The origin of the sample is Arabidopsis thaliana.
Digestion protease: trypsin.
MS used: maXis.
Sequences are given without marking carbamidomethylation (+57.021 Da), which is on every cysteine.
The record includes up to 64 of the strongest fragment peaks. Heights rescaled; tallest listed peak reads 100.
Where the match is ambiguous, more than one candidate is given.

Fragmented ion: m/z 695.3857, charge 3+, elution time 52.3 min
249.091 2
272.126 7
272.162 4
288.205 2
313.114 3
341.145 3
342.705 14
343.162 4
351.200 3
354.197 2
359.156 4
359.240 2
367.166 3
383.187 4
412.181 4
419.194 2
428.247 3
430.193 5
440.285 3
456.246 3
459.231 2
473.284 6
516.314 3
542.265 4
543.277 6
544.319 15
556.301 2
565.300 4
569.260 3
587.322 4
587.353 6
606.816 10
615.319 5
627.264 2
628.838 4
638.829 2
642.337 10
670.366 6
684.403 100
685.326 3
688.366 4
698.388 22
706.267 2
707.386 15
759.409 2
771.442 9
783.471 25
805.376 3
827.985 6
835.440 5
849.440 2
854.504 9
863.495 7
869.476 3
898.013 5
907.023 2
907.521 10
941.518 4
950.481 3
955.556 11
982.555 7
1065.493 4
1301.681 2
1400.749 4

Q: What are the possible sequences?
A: GDVSALKPTIM(+15.99)TAVPAILDR
Match confidence: 0.99
Alternative assignments: nothing close

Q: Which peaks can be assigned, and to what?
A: 516.314 [y4], 587.353 [y5], 684.403 [y6], 342.705 [y6++], 783.471 [y7], 854.504 [y8], 955.556 [y9], 707.386 [y13++], 771.442 [y14++], 827.985 [y15++], 863.495 [y16++], 907.023 [y17++], 272.126 [b3], 359.156 [b4], 430.193 [b5], 543.277 [b6], 869.476 [b9], 982.555 [b10], 565.300 [b11++], 1301.681 [b13], 1400.749 [b14], 898.013 [b18++], 698.388 [y13-H2O++], 341.145 [b4-H2O], 412.181 [b5-H2O], 556.301 [b11-H2O++], 606.816 [b12-H2O++], 642.337 [b13-H2O++], 249.091 [int M(+15.99)T], 272.162 [int SAL], 419.194 [int M(+15.99)TAV], 440.285 [int LKPT], 459.231 [int PTIM(+15.99)]
Likely also present: VENLYEGPLDDQYANAIR, 3+, precursor 694.00. Ions: 288.205 [y2], 343.162 [b3], 359.240 [y3], 456.246 [b4], 473.284 [y4], 544.319 [y5], 805.376 [b7], 835.440 [y7], 1065.493 [y9]